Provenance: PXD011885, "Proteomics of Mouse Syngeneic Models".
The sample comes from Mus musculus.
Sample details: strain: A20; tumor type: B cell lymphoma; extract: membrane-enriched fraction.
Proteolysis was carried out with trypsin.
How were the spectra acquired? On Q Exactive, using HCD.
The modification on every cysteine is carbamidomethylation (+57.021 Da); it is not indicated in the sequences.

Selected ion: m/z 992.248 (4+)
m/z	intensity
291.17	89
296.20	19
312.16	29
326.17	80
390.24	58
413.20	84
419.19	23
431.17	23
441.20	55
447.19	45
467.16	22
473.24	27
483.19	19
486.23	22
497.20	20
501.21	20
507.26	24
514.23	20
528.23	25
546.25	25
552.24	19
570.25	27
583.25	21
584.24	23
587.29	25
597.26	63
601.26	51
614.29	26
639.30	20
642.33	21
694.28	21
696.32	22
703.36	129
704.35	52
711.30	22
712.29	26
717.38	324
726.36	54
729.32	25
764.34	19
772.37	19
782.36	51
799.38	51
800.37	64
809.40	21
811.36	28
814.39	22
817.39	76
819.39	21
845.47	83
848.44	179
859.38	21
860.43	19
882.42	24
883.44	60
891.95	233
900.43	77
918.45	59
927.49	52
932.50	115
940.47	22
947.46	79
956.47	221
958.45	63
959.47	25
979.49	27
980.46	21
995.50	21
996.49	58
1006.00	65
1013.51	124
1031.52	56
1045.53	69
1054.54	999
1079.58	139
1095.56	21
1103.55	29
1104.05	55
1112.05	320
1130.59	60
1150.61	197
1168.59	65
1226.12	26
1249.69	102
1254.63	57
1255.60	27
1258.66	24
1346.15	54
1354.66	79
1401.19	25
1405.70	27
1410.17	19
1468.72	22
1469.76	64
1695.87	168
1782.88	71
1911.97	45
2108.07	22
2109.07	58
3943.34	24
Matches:
1. SSIGQNMVTIVQSNGNLDPVESPEGYVAFSKPTEVSGK, probability 99%
Mods: none; Calculated mass: 3964.9364 Da; Intensity explained: 77%; Protein match: Transferrin receptor protein 1 (Tfrc, Q62351); Position in protein: 196-233; Organism: Mus musculus; Measured neutral mass: 3964.963 Da
Ion assignments: 291.17 (y3); 390.24 (y4); 717.38 (y7); 845.47 (y8); 932.50 (y9); 1079.58 (y10); 1150.61 (y11); 1249.69 (y12); 1469.76 (y14); 1695.87 (y16); 848.44 (y16++); 1782.88 (y17); 891.95 (y17++); 956.47 (y18++); 1006.00 (y19++); 2108.07 (y20); 1054.54 (y20++); 703.36 (y20+++); 1112.05 (y21++); 1168.59 (y22++); 1354.66 (y26++); 473.24 (b5); 587.29 (b6); 817.39 (b8); 918.45 (b9); 1031.52 (b10); 1130.59 (b11); 1258.66 (b12); 883.44 (y17-NH3++); 947.46 (y18-H2O++); 1045.53 (y20-H2O++); 1103.55 (y21-NH3++); 1346.15 (y26-NH3++); 1410.17 (y27-NH3++); 570.25 (b6-NH3); 799.38 (b8-H2O); 800.37 (b8-NH3); 900.43 (b9-H2O); 1013.51 (b10-H2O); 312.16 (int. DPV); 326.17 (int. LDP); 413.20 (int. PVES); 431.17 (int. GQNM); 441.20 (int. DPVE); 447.19 (int. PEGY); 546.25 (int. PEGYV); 639.30 (int. PVESPE); 1104.05 (y21-NH3++ M+1)